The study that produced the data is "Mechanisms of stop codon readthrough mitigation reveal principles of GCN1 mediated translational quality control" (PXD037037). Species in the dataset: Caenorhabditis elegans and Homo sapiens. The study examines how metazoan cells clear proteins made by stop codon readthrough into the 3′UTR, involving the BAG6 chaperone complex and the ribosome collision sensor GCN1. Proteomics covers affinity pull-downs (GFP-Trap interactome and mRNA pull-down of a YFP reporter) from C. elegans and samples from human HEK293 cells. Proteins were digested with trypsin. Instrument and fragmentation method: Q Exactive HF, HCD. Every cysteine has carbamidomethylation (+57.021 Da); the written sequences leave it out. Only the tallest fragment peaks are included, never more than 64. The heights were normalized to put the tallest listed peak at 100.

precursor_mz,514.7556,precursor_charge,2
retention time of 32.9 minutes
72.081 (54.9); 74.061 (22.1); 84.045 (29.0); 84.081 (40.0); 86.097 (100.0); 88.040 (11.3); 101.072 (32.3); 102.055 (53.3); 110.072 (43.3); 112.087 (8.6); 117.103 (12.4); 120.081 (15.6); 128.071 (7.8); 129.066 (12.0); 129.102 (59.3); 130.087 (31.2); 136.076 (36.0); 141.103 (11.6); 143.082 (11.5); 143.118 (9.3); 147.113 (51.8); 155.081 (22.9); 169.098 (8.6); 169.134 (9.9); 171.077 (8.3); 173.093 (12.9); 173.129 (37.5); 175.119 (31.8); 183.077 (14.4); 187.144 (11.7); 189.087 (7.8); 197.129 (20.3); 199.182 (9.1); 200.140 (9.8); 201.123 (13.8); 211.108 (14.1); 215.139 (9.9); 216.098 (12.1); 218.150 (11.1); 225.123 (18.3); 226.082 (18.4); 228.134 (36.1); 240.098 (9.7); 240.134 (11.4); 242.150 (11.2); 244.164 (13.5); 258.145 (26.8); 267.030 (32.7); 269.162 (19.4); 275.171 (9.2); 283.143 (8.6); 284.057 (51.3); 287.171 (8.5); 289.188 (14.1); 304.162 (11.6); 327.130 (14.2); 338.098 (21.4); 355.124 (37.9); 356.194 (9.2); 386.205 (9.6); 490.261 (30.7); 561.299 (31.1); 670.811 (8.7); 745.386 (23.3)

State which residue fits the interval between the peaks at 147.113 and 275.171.
The gap is 128.058, which matches glutamine (Q), residue mass 128.059.

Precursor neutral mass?
The m/z less the proton mass (1.00728), all multiplied by 2, is 1027.497 Da.

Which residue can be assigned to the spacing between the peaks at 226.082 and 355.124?
The residue mass of glutamate (E) is 129.043, which matches the gap of 129.042.

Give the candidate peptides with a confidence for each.
(pyro)-QNELASQQK
Confidence in the match: 99%

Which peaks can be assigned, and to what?
- y1, 147.113
- y2, 275.171
- y4, 490.261
- y5, 561.299
- b2, 226.082
- b3, 355.124
- y1-H2O, 129.102
- y1-NH3, 130.087
- y2-NH3, 258.145
- y3-NH3, 386.205
- b3-NH3, 338.098
- a1, 84.045
- a3, 327.130
- immonium K-NH3, 84.081
- immonium L/I, 86.097
- immonium Q, 101.072
- immonium E, 102.055

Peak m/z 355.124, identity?
Assignment for m/z 355.124: b3, i.e. the first 3 residues (QNE), charge 1+.

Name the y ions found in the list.
y1, y2, y4 and y5.

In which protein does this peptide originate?
NADH dehydrogenase [ubiquinone] 1 alpha subcomplex subunit 7 (ndua-7, O02267, Caenorhabditis elegans), residues 143 to 151.